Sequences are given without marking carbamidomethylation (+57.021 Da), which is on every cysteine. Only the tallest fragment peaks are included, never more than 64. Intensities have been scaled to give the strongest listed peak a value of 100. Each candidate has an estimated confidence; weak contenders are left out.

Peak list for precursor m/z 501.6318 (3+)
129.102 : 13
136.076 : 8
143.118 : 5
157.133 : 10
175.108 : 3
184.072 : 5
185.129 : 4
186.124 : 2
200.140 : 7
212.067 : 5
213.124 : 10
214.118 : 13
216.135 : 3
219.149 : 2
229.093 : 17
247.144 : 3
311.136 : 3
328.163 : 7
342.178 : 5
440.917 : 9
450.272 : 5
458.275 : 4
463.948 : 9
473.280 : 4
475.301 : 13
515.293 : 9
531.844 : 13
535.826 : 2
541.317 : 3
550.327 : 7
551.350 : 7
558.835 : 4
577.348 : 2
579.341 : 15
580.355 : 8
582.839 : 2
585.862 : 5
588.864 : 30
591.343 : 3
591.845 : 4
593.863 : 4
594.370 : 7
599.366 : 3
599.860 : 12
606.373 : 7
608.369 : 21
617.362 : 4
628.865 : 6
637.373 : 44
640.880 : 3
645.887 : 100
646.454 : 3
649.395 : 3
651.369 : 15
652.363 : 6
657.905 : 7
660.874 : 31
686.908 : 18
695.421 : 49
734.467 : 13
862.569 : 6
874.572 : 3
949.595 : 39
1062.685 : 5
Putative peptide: [Acetyl]-AVNNISKKRKFVG (0.99)
Modified residues: acetylation on the N-terminus
Calculated mass: 1501.8729 Da
Cleavages seen: 10 of 12
Measured neutral mass: 1501.874 Da
Residues the ladder does not order: K10-F11, V12-G13
Peak identities: y11^2 at 645.887 | y12^2 at 695.421 | y11-NH3^2 at 637.373 | y8 at 949.595 | y10^2 at 588.864 | y12-NH3^2 at 686.908 | internal-NN at 229.093 | y9^2 at 531.844 | internal-VN at 214.118 | y6 at 734.467 | y8^2 at 475.301 | b2 at 213.124 | y12^3 at 463.948 | y10-NH3^2 at 580.355 | y5 at 606.373 | internal-VNN at 328.163 | y7 at 862.569 | internal-NNI at 342.178 | y9 at 1062.685 | y4 at 450.272 | a2 at 185.129 | internal-FV at 247.144 | y2 at 175.108 | internal-SK at 216.135 | internal-VN-CO at 186.124 | internal-FV-CO at 219.149

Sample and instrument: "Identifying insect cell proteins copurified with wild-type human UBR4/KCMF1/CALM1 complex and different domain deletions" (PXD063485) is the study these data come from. Taxonomy: Trichoplusia ni. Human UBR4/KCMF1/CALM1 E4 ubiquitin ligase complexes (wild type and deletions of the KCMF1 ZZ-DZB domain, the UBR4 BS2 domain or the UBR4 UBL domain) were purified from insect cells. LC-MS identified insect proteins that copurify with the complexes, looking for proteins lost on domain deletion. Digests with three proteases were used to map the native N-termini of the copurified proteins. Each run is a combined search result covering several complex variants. Sample conditions: strain: High Five cells; material: purified recombinant human UBR4/KCMF1/CALM1 complex with copurified insect proteins; extract: HisTrap affinity and size-exclusion purification. Cleavage enzyme: Asp-N. Instrument and fragmentation method: Orbitrap Exploris 480, HCD.